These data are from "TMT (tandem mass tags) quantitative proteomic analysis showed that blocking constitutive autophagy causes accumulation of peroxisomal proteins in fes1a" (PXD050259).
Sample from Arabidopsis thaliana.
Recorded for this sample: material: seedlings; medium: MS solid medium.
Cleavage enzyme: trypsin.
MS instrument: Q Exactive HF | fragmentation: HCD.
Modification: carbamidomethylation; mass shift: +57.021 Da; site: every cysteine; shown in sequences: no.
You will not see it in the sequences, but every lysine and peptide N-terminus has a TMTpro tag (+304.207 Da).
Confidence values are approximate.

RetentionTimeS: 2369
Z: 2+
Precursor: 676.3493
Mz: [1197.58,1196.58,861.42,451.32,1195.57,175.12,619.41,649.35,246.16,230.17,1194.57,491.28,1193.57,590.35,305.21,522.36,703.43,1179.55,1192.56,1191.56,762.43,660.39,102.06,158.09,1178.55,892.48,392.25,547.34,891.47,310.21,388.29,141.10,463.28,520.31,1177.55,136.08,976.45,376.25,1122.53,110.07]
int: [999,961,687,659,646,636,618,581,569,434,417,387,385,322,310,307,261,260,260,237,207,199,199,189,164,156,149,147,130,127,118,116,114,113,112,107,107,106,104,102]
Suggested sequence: ADVLCNEAR, 0.99
Error: -3.4 ppm | Matched intensity: 31% | Bonds covered: 6 of 8 | Stretches of unproven order: C5-E7
Peak labels: y7 (861.42) | y1 (175.12) | y2 (246.16) | b2 (491.28) | b3 (590.35) | cleaved tag (305.21) | b4 (703.43) | E immonium (102.06) | y1-NH3 (158.09) | a2 (463.28) | y8 (976.45) | b1 (376.25)